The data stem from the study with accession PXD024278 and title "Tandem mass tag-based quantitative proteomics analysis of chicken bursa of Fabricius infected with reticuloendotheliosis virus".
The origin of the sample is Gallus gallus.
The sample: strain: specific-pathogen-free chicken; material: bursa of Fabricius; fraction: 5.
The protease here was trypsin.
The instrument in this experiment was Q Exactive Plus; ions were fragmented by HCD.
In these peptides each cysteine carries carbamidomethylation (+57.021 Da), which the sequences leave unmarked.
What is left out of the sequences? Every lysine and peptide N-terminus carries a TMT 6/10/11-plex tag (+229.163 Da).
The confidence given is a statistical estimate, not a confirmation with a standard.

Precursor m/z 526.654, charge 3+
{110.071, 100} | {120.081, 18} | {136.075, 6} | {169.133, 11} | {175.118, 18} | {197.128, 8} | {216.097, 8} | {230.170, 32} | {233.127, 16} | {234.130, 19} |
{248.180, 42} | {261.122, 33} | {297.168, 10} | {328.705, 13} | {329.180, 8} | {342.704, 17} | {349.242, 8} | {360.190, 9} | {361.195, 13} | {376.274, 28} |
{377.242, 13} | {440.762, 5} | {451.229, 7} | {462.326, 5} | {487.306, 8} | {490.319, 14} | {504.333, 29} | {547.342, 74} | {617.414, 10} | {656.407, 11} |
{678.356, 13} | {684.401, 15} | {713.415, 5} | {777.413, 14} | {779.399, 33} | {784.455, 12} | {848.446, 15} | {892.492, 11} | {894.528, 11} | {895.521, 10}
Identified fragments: y1 +K = 376.274; y2 +Q = 504.333; y3 +I = 617.414; b5 = 777.413; b6 +A = 848.446; y2-NH3 = 487.306; b5-CH4SO = 713.415; b6-CH4SO = 784.455; F immonium = 120.081; tag ion = 230.170
Best hit: M(+15.99)PFVGAIIQK
Match probability: 0.99
Alternatives: none
Modifications: oxidation on M1 | Formula: C68[13C]8H126N14[15N]2O17S | Calculated monoisotopic mass: 1576.9417 Da | Precursor neutral mass: 1576.940 Da